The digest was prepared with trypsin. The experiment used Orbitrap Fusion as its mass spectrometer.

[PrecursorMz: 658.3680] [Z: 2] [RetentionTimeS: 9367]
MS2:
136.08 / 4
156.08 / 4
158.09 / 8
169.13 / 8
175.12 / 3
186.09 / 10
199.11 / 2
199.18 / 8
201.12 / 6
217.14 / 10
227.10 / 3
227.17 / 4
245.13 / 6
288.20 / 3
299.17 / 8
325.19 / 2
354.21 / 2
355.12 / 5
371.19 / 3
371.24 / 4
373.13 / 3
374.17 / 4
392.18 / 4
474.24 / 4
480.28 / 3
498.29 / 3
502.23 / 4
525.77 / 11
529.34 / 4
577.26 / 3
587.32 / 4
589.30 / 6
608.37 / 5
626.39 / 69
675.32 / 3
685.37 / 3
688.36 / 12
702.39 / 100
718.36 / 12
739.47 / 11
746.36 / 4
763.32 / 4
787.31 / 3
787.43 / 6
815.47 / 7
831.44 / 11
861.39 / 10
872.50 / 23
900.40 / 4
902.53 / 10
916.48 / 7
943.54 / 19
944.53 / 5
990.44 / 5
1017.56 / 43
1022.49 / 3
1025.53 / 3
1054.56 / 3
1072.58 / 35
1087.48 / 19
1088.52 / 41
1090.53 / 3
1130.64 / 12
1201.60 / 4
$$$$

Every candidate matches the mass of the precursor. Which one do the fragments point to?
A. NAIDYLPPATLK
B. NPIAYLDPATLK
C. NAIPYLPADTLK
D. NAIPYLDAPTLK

The answer is NAIDYLPPATLK, option A.

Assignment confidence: 99%
Matched peaks:
imm(Y): 136.08
a2+: 158.09
b2+: 186.09
b3+: 299.17
int IDY: 392.18
int PPATL: 480.28
y5+: 529.34
b5+: 577.26
y6-H2O+: 608.37
y6+: 626.39
y7+: 739.47
y8+: 902.53
y9+: 1017.56
y10+: 1130.64